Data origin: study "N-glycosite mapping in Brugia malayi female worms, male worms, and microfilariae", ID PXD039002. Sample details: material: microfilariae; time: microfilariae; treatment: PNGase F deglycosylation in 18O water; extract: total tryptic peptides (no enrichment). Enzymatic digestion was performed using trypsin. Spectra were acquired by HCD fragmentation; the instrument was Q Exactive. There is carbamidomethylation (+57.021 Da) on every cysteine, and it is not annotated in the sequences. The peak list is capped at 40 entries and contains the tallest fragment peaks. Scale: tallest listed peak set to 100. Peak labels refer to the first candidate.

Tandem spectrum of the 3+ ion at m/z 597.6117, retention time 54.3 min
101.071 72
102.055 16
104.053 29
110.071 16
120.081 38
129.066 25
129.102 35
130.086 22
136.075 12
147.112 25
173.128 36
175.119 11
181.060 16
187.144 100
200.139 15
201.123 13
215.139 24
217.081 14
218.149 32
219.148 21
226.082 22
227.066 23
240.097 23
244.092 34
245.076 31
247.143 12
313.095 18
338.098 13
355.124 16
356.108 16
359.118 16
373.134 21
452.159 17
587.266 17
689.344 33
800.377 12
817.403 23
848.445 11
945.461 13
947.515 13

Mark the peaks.
147.112 = y1, 218.149 = y2, 689.344 = y6, 817.403 = y7, 945.461 = y8, 215.139 = b2, 587.266 = b5, 129.102 = y1-H2O, 130.086 = y1-NH3, 200.139 = y2-H2O, 201.123 = y2-NH3, 800.377 = y7-NH3, 187.144 = a2, 355.124 = int. QDE-H2O, 359.118 = int. DEN, 373.134 = int. QDE, 101.071 = Imm-Q, 102.055 = Imm-E, 104.053 = Imm-M

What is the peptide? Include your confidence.
TLQDEMQQQDENIAK, secure, 99%

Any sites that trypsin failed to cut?
No, none.